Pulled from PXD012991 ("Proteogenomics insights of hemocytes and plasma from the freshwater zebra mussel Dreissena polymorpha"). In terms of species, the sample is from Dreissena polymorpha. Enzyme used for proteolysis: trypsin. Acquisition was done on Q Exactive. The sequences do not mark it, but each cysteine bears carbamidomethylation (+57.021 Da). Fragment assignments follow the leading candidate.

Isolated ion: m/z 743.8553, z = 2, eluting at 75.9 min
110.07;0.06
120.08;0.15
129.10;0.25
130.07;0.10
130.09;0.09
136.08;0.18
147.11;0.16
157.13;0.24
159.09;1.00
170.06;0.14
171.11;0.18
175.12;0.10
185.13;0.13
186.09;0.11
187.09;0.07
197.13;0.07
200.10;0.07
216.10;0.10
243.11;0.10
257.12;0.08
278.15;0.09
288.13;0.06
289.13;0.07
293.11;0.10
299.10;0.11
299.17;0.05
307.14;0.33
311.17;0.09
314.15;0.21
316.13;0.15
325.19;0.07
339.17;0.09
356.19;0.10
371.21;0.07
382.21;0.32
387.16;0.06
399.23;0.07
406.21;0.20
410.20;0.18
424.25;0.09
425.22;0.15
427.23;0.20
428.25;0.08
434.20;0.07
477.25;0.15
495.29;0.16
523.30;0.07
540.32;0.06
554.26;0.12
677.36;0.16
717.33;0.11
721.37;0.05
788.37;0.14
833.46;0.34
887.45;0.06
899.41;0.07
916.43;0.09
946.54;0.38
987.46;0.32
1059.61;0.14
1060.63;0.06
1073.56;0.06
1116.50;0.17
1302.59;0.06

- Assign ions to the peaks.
  y1 147.11 | y2 278.15 | y3 425.22 | y4 554.26 | y5 717.33 | y6 788.37 | y7 916.43 | y8 987.46 | y9 1116.50 | y10 1302.59 | b2 185.13 | b3 371.21 | y1-H2O 129.10 | y1-NH3 130.09 | y7-NH3 899.41 | a2 157.13 | internal WEA 387.16 | internal AQAY 434.20 | Imm-F 120.08 | Imm-Y 136.08 | Imm-W 159.09

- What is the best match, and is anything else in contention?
  ALWEAQAYEFMK - high
Likely also present: LGANAILGVSLAVCK (2+, m/z 743.43): b2 171.11 | y2 307.14 | b4 356.19 | y3 406.21 | b5 427.23 | y4 477.25 | b6 540.32 | y6 677.36 | y8 833.46 | y9 946.54